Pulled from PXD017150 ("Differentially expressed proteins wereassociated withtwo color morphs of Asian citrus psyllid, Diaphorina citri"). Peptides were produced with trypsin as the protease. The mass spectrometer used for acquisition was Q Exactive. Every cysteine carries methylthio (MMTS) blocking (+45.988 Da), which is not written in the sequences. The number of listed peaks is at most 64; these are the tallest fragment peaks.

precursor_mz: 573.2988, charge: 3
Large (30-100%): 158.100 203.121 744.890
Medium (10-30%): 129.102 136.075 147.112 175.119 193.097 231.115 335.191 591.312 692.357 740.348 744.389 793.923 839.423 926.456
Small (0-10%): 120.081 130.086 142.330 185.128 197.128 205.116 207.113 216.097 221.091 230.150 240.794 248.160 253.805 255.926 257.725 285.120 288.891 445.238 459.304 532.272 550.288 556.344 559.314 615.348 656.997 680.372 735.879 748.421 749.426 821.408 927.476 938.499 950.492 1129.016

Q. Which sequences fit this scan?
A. MVEELRPDVVSQSTK
Conf.: 0.99

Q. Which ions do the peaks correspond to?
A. 147.11 [y1], 248.16 [y2], 335.19 [y3], 550.29 [y5], 748.42 [y7], 615.35 [y11++], 744.39 [y13++], 793.92 [y14++], 231.12 [b2], 692.36 [b12++], 735.88 [b13++], 129.10 [y1-H2O], 130.09 [y1-NH3], 230.15 [y2-H2O], 445.24 [y4-H2O], 532.27 [y5-H2O], 203.12 [a2], 216.10 [internal SQ], 744.89 [y13++ 13C]

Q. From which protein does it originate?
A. Small ribosomal subunit protein RACK1 (LOC103512534, A0A1S3D6L1), residues 267 to 281; number of other genes with the same peptide: 1.